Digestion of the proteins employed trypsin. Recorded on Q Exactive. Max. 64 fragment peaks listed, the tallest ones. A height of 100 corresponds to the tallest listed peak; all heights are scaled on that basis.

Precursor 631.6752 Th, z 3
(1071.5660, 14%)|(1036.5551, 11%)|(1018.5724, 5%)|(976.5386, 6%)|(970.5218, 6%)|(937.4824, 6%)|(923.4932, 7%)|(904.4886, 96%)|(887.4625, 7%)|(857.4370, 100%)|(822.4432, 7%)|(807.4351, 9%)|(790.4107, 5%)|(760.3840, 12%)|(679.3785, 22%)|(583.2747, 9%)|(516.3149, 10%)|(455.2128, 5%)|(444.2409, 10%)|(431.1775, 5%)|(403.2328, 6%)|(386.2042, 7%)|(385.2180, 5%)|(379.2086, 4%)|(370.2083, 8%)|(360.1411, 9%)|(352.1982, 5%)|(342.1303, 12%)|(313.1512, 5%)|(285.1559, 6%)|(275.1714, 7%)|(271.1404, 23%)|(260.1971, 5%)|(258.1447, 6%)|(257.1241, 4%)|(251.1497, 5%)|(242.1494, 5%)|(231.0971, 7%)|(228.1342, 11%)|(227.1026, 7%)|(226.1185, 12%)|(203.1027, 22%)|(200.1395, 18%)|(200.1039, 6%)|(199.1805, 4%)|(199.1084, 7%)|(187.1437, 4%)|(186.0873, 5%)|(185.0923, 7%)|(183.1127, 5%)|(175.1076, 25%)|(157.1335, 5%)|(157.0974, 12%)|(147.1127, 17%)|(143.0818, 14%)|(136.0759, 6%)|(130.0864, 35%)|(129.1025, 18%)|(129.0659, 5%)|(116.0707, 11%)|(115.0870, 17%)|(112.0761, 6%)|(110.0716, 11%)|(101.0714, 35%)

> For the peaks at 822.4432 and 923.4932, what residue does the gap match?
The observed gap, 101.0500, agrees with the residue mass of threonine (T), 101.0477.

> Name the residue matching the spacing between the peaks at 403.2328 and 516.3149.
The distance between the peaks is 113.0821, which fits the residue mass of leucine or isoleucine (L/I), 113.0841.

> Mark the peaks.
147.1127: y1 | 275.1714: y2 | 403.2328: y3 | 516.3149: y4 | 760.3840: y6 | 857.4370: y7 | 970.5218: y8 | 1071.5660: y9 | 203.1027: b2 | 444.2409: b4 | 822.4432: b7 | 923.4932: b8 | 129.1025: y1-H2O | 130.0864: y1-NH3 | 258.1447: y2-NH3 | 385.2180: y3-H2O | 386.2042: y3-NH3 | 185.0923: b2-H2O | 313.1512: b3-H2O | 1018.5724: b9-H2O | 175.1076: a2 | 199.1084: int(PE-CO) | 227.1026: int(PE) | 242.1494: int(QL) | 251.1497: int(HL) | 257.1241: int(QQ) | 342.1303: int(PED) | 352.1982: int(HLT) | 370.2083: int(QLQ) | 379.2086: int(LQH) | 455.2128: int(LPED) | 583.2747: int(PEDIQ) | 101.0714: immonium Q | 110.0716: immonium H

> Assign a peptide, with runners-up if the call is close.
1. TTQLQHLTLPEDIQQK (99%)

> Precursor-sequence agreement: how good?
The m/z should be 631.6741 in theory, so the error is +1.8 ppm.

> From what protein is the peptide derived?
Uncharacterized protein YojN (yojN, O31850), residues 10 to 25.